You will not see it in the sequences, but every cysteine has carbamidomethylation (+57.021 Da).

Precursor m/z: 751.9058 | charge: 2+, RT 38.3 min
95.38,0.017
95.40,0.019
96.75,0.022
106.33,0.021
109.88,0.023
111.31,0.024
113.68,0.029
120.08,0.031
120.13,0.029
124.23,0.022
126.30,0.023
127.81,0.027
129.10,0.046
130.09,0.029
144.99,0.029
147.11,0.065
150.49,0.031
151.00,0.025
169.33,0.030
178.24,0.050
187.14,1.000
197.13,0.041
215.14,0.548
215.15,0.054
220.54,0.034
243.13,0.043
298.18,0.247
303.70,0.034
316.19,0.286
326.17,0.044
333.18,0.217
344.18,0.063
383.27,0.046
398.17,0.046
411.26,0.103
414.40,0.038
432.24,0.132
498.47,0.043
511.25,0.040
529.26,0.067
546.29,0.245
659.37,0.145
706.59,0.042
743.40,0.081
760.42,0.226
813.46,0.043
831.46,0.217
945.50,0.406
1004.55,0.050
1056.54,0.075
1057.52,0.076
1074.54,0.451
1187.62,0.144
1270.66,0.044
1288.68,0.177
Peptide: TLTLENATINVGEK - confident
Mods: none
Elemental formula: C64H111N17O24
Precursor error: -1.2 ppm
Share of listed intensity explained: 85%
Fragment assignments: 187.14 = a2, 215.14 = b2, 1074.54 = y10, 945.50 = y9, 316.19 = b3, 298.18 = b3-H2O, 546.29 = y5, 760.42 = y7, 333.18 = y3, 831.46 = y8, 1288.68 = y12, 659.37 = y6, 1187.62 = y11, 432.24 = y4, 411.26 = b4-H2O, 743.40 = b7, 1057.52 = y10-NH3, 1056.54 = y10-H2O, 529.26 = y5-NH3, 147.11 = y1, 344.18 = int(TLE), 129.10 = y1-H2O, 1270.66 = y12-H2O, 326.17 = int(TLE-H2O), 243.13 = int(LE), 197.13 = b2-H2O, 130.09 = y1-NH3

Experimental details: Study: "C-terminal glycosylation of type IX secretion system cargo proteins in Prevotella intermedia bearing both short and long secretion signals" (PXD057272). Sample organism: Prevotella intermedia ATCC 25611 = DSM 20706. Recorded for this sample: strain: ATCC 25611; medium: brain-heart infusion and tryptic soy broth with hemin, vitamin K and cysteine; time: 24 h growth. Enzyme: trypsin. Run on Orbitrap Fusion Lumos.